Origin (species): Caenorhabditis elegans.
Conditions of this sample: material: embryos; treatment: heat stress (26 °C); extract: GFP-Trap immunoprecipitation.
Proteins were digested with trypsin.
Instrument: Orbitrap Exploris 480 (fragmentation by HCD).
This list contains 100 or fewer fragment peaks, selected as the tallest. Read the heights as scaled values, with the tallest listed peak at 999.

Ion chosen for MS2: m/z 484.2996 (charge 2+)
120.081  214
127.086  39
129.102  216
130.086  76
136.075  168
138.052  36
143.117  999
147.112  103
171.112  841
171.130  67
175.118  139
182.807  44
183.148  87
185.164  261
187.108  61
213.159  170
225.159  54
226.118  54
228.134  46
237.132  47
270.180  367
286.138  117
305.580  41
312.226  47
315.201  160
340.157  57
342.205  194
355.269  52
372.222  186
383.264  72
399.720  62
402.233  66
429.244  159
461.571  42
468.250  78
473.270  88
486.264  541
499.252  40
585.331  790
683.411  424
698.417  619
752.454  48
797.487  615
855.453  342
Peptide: AVVLVGGPQK
Posterior probability: 0.99
Modified residues: none | Chemical formula: C44H78N12O12 | Theoretical neutral mass: 966.5862 Da | Precursor mass error: -1.6 ppm | Matched intensity: 69% | Protein: Nucleotidyl transferase domain-containing protein (CELE_Y47D9A.1, Q9N4V3) | Position in protein: 5-14 | Protein's organism: Caenorhabditis elegans | Neutral mass: 966.585 Da
Fragment annotation:
* 143.117 = a2
* 171.112 = b2
* 585.331 = y6
* 698.417 = y7
* 797.487 = y8
* 486.264 = y5
* 270.180 = b3
* 185.164 = int. VL-CO
* 129.102 = y1-H2O
* 372.222 = y3
* 213.159 = int. VL
* 429.244 = y4
* 147.112 = y1
* 130.086 = y1-NH3
* 383.264 = b4
* 226.118 = int. PQ
* 355.269 = a4
* 312.226 = int. VVL